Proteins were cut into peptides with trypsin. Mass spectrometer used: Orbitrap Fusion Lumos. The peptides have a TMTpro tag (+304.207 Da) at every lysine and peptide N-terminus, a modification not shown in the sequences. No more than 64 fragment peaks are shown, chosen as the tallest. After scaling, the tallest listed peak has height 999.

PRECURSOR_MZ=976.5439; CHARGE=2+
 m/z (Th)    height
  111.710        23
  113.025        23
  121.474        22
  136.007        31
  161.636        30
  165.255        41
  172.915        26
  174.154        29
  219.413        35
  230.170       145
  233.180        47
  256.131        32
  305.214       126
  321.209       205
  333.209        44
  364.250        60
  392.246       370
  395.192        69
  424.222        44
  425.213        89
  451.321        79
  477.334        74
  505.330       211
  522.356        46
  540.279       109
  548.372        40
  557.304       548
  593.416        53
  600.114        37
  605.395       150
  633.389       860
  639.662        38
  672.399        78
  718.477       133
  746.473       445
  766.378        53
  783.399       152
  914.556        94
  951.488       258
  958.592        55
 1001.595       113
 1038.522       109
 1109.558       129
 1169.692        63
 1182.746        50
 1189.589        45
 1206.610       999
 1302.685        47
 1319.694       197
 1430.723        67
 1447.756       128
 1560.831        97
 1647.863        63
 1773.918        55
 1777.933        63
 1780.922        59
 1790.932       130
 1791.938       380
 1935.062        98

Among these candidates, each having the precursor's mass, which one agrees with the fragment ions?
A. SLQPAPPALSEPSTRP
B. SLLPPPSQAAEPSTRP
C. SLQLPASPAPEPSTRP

C, SLQLPASPAPEPSTRP. In terms of matched b and y ions, the counts are 7 for A, 5 for B and 16 for C.

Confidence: 0.99
Ion assignments: 256.131 -> int. PAS, 305.214 -> intact tag, 364.250 -> a1, 392.246 -> b1, 395.192 -> int. PAPE, 424.222 -> int. PASPA, 477.334 -> a2, 505.330 -> b2, 540.279 -> y5-NH3, 557.304 -> y5, 605.395 -> a3, 633.389 -> b3, 718.477 -> a4, 746.473 -> b4, 766.378 -> y7-NH3, 783.399 -> y7, 914.556 -> b6, 951.488 -> y9, 1001.595 -> b7, 1038.522 -> y10, 1109.558 -> y11, 1169.692 -> b9, 1189.589 -> y12-NH3, 1206.610 -> y12, 1319.694 -> y13, 1430.723 -> y14-NH3, 1447.756 -> y14, 1560.831 -> y15